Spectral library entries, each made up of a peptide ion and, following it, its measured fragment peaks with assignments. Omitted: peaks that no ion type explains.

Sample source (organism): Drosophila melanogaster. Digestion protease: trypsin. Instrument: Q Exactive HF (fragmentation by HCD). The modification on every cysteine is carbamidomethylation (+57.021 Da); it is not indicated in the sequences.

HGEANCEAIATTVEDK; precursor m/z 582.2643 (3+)
mz 876.469 intensity 0.34 [y8]
mz 869.322 intensity 0.95 [b8]
mz 798.284 intensity 0.39 [b7]
mz 763.380 intensity 0.91 [y7]
mz 745.371 intensity 0.11 [y7-18]
mz 692.347 intensity 0.59 [y6]
mz 669.246 intensity 0.41 [b6]
mz 591.296 intensity 0.25 [y5]
mz 509.213 intensity 0.57 [b5]
mz 490.250 intensity 0.25 [y4]
mz 395.170 intensity 0.21 [b4]
mz 373.173 intensity 0.22 [y3-18]
mz 335.124 intensity 0.23 [b6(2+)]
mz 262.139 intensity 0.31 [y2]
mz 245.077 intensity 0.57 [int(ED)]
mz 217.082 intensity 1.00 [int(ED-28)]
mz 147.113 intensity 0.21 [y1]
mz 133.043 intensity 0.22 [imm C(cam)]
mz 130.086 intensity 0.13 [y1-17]
Est. probability: 99%

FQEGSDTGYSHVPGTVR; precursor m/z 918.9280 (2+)
mz 1561.713 intensity 0.18 [y15]
mz 1432.678 intensity 0.17 [y14]
mz 1375.682 intensity 0.05 [y13]
mz 1308.546 intensity 0.08 [b12]
mz 1209.481 intensity 0.07 [b11]
mz 1173.602 intensity 0.08 [y11]
mz 1072.561 intensity 0.13 [y10]
mz 909.927 intensity 0.05 [prec-18(2+)]
mz 852.472 intensity 0.08 [y8]
mz 781.370 intensity 0.04 [y15(2+)]
mz 765.439 intensity 0.06 [y7]
mz 628.376 intensity 0.14 [y6]
mz 529.309 intensity 1.00 [y5]
mz 276.134 intensity 0.21 [b2]
mz 175.119 intensity 0.08 [y1]
Est. probability: 99%